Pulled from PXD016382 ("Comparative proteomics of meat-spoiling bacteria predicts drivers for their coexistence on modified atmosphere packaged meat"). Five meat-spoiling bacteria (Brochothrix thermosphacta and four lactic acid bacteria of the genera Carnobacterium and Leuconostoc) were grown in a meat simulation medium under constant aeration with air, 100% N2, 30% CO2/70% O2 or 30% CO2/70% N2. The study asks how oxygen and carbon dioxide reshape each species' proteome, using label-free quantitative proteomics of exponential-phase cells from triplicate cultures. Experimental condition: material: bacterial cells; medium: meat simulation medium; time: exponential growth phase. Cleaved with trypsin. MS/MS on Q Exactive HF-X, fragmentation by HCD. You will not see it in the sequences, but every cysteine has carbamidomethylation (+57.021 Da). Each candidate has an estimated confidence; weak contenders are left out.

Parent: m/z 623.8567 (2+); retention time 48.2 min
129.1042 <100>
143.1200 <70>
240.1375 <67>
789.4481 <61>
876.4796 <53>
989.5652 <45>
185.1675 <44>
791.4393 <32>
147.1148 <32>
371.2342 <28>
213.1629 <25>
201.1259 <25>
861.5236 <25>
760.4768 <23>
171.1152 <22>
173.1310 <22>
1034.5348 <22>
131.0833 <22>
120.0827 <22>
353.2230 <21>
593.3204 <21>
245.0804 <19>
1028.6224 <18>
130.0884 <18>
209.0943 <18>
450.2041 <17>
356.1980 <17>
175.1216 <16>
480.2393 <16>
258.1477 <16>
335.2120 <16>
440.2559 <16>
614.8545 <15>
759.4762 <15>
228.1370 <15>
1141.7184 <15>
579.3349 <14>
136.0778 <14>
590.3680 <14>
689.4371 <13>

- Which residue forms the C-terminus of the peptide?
  K, lysine.

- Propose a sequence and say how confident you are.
  EKLSPVLAMMK (prob. 0.99)

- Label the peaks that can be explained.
  147.1148 y1 +K
480.2393 y4 +AMM
593.3204 y5 +L
789.4481 y7 +PV
876.4796 y8 +S
989.5652 y9 +L
258.1477 b2 +EK
371.2342 b3 +L
129.1042 y1-H2O
130.0884 y1-NH3
240.1375 b2-H2O
353.2230 b3-H2O
440.2559 b4-H2O
614.8545 precursor-H2O^2+

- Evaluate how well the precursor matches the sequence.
  Compared with the calculated m/z (623.8485), the error amounts to +13.1 ppm.

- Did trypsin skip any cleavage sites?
  1; cleavage was missed after K2.

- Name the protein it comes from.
  Aldehyde-alcohol dehydrogenase (CKN69_12380, A0A2R8A1J6, Carnobacterium divergens), residues 348 to 358; number of other genes with the same peptide: 1.